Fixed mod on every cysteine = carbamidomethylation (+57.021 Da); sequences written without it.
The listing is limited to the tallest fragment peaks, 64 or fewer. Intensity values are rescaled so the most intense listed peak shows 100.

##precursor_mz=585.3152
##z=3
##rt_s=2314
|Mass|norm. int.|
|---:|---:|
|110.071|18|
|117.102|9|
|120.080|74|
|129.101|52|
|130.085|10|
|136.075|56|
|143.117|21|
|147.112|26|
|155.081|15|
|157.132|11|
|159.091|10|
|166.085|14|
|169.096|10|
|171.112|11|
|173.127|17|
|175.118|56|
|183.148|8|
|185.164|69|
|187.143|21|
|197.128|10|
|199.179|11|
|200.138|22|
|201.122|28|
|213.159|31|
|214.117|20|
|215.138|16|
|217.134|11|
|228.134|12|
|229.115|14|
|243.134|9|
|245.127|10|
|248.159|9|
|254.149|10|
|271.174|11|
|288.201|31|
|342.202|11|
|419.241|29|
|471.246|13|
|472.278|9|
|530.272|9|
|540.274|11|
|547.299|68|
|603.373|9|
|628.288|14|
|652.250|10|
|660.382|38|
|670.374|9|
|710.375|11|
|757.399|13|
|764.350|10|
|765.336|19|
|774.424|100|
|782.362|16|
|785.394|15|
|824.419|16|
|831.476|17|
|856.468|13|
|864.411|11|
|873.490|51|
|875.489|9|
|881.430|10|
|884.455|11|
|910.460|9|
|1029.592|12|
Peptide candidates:
1. LVEDNGPGVVNIQMIR (prob. 0.99)
Molecular formula: C75H128N22O24S | Calculated monoisotopic mass: 1752.9193 Da | Intensity explained: 55% | Backbone bonds with an ion: 11 of 15 | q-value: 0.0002
Peak identities:
  774.42 y6
  185.16 a2
  547.30 y4
  175.12 y1
  873.49 y7
  660.38 y5
  288.20 y2
  213.16 b2
  419.24 y3
  201.12 int VE-CO
  200.14 int NI-CO
  214.12 int VN
  765.34 b8-NH3
  782.36 b8
  155.08 int GP
  628.29 b6
  229.12 int VE
  856.47 y7-NH3
  757.40 y6-NH3
  228.13 int NI
  342.20 b3
  271.17 y2-NH3
  864.41 b9-NH3
  764.35 b8-H2O
  254.15 int PGV
  881.43 b9
  530.27 y4-NH3
Apparently also in the isolation window: KPAENLGNVDLLEITK, 3+, precursor 585.33. Ions: y1 147.11, y2 248.16, b5 540.27, b7 710.38, b8 824.42, y7 831.48

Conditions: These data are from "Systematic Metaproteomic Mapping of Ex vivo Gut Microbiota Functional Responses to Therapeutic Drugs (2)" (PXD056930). The sample: organism: human gut metagenome; material: feces (ex vivo cultured gut microbiota). Proteins were subjected to digestion with trypsin. The instrument in this experiment was Orbitrap Exploris 480; ions were fragmented by HCD.